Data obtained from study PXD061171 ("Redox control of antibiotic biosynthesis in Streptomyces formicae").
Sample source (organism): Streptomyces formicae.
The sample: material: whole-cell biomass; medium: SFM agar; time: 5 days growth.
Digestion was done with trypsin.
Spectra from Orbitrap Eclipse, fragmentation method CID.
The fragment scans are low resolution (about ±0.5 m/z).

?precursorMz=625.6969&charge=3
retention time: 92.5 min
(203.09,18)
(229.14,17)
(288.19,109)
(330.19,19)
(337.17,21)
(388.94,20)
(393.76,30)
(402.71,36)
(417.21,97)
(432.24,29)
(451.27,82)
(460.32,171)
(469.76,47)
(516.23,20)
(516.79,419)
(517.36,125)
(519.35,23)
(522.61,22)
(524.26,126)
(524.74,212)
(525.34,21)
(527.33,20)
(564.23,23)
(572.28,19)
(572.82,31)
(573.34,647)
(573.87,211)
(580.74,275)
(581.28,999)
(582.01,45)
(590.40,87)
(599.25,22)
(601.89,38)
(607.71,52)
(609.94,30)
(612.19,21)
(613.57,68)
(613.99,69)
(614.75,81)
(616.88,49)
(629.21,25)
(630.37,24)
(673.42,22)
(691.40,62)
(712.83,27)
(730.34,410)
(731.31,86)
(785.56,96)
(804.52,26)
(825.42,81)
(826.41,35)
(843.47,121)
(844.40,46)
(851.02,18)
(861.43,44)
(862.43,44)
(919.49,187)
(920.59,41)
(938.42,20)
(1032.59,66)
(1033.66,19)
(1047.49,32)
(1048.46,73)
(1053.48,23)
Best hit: (tmtpro)-TIATLDLLTPDEIR
Confidence: 99%
Close rivals: n/a
Mods: a TMTpro tag on the N-terminus; Formula: C77[13C]7H144N18[15N]2O27; Monoisotopic mass: 1874.0685 Da; Precursor mass error: +0.2 ppm; Explained intensity: 47%; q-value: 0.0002; Protein: Siderophore biosynthesis non-ribosomal peptide synthetase modules (KY5_3423, A0A291Q9R1); Position in protein: 438-451; Taxon: Streptomyces formicae; Order taken from the database: T1-I2, P10-D11, I13-R14
Peak annotations: 288.19 [y2]; 417.21 [y3]; 460.32 [b6^2]; 516.79 [b7^2]; 519.35 [b2]; 573.34 [b8^2]; 590.40 [b3]; 629.21 [y5]; 673.42 [b4-H2O]; 691.40 [b4]; 730.34 [y6]; 731.31 [y6 iso1]; 785.56 [b12-H2O^2]; 804.52 [b5]; 825.42 [y7-H2O]; 843.47 [y7]; 844.40 [y7 iso1]; 919.49 [b6]; 920.59 [b6 iso1]; 1032.59 [b7]; 1033.66 [b7 iso1]